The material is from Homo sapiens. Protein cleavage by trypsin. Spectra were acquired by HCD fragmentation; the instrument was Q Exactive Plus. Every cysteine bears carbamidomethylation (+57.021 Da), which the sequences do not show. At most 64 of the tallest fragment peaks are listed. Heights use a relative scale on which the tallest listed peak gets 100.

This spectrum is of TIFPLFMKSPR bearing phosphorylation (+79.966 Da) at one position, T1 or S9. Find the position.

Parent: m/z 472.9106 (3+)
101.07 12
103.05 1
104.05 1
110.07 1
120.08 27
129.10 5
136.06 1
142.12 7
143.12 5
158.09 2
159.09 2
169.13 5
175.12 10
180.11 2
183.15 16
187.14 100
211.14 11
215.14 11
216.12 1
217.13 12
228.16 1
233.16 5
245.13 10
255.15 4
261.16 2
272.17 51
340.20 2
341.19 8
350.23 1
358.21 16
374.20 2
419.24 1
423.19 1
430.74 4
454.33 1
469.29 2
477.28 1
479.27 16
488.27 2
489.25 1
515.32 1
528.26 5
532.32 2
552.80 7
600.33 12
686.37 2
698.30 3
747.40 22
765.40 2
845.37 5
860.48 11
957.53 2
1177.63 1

The residue carrying it is S9: TIFPLFMKS[Phospho]PR. The site that agrees with b2 at 215.14, y8++ at 528.26 and y6 at 845.37 is S9 and not T1.

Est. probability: 0.99
Interpreted peaks:
Imm-M 104.05
Imm-F 120.08
y1-NH3 158.09
y1 175.12
int PL-CO 183.15
a2 187.14
int PL 211.14
b2 215.14
int FP-CO 217.13
int IF-CO 233.16
int FP 245.13
y2-NH3 255.15
int IF 261.16
y2 272.17
y3-H3PO4 341.19
int IFP 358.21
y6-H3PO4++ 374.20
y6++ 423.19
y7-H3PO4++ 430.74
y4-H3PO4 469.29
y8-H3PO4++ 479.27
int PLFM 489.25
y8++ 528.26
y9-H3PO4++ 552.80
y5-H3PO4 600.33
y5 698.30
y6-H3PO4 747.40
y6 845.37
y7-H3PO4 860.48
y8-H3PO4 957.53